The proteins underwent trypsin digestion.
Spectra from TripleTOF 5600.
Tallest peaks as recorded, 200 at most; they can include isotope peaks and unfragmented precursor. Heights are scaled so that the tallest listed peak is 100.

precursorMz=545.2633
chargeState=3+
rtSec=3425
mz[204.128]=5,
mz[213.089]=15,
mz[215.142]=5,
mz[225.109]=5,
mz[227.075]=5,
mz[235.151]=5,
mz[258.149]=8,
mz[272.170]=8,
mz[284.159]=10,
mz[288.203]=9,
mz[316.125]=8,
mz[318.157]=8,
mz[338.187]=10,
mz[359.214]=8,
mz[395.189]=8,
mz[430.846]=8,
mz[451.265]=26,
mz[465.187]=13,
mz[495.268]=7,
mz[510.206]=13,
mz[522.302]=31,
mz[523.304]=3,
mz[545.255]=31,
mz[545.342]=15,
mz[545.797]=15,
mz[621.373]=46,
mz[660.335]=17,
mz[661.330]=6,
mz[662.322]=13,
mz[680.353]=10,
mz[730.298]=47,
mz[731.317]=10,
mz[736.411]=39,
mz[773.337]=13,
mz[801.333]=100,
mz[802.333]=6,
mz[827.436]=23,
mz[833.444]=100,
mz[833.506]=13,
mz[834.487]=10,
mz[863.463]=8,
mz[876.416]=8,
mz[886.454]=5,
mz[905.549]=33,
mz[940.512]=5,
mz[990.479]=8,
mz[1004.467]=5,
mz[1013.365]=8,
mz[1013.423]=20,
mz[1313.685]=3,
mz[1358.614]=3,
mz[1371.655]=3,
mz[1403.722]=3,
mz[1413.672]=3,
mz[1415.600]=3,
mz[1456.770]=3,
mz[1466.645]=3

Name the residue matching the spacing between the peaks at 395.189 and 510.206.
The residue matching the gap of 115.017 is aspartate (D), residue mass 115.027.

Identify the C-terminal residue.
Arginine [R].

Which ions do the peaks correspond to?
338.187 → y2 +YR
451.265 → y3 +L
522.302 → y4 +A
621.373 → y5 +V
736.411 → y6 +D
833.444 → y7 +P
395.189 → b3 +AHW
510.206 → b4 +D
730.298 → b6 +YG
801.333 → b7 +A
1013.423 → b9 +PD
773.337 → a7
213.089 → internal PD
523.304 → y4 M+1
802.333 → b7 M+1

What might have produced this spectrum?
AHWDYGAPDVALYR
Match confidence: high